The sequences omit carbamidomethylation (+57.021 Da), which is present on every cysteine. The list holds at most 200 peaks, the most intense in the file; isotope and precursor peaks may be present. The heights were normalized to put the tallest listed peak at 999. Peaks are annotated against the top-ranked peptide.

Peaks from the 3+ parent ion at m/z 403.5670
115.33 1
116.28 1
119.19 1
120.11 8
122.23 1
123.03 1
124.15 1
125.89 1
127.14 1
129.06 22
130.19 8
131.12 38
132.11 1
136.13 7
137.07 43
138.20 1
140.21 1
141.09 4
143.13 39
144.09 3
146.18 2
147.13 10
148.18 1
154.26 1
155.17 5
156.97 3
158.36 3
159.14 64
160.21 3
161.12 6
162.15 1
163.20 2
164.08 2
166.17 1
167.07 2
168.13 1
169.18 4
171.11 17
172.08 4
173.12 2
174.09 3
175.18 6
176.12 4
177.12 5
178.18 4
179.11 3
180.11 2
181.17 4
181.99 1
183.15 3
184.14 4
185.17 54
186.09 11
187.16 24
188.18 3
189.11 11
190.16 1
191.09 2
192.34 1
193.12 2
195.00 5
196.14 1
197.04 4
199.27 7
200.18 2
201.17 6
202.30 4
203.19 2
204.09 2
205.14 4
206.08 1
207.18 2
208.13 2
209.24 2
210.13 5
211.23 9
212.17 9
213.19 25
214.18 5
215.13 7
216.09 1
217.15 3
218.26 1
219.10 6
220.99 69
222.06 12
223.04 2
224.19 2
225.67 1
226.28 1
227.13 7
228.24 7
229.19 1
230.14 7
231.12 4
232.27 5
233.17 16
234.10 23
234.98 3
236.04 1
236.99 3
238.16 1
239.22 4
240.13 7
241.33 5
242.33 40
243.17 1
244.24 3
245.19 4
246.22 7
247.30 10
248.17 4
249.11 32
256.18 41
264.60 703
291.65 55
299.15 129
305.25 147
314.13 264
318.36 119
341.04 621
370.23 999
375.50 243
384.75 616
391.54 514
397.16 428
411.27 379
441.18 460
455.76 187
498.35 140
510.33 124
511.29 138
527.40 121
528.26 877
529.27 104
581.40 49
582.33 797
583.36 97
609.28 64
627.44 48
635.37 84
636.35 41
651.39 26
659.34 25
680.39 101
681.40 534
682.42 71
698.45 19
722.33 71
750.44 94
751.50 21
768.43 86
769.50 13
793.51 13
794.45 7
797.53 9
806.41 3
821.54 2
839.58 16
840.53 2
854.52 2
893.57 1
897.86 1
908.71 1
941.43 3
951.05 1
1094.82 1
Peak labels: 185.17 is y1+ +R(+10), 299.15 is y2+ +N, 370.23 is y3+ +A, 441.18 is y4+ +A, 528.26 is y5+ +S, 264.60 is y5++, 627.44 is y6+ +V, 314.13 is y6++, 511.29 is b4+, 582.33 is b5+ +A, 291.65 is b5++, 681.40 is b6+ +V, 341.04 is b6++, 768.43 is b7+ +S, 384.75 is b7++, 455.76 is b9++ +AA, 510.33 is y5-H2O+, 609.28 is y6-H2O+, 305.25 is y6-H2O++, 680.39 is y7-H2O+, 234.10 is b2-NH3+, 750.44 is b7-H2O+, 411.27 is b8-H2O++, 529.27 is y5+ isotope, 583.36 is b5+ isotope, 682.42 is b6+ isotope, 751.50 is b7-H2O+ isotope, 769.50 is b7+ isotope
Top hit: K(+8)NFIAVSAANR(+10) (0.99)
Molecular formula: C40[13C]12H87N11[15N]6O15
Monoisotopic mass: 1207.6792 Da
Matched intensity: 74%
Bond coverage: 7 of 10
Taxon: Homo sapiens
Precursor neutral mass: 1207.679 Da
Residues the ladder does not order: K1-I4

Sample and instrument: Source organism: Homo sapiens. Sample conditions: strain: 293T; material: cell lysate; extract: streptavidin affinity purification. Enzyme: trypsin. Run on LTQ Orbitrap Velos. Fragment tolerance: 0.5 m/z.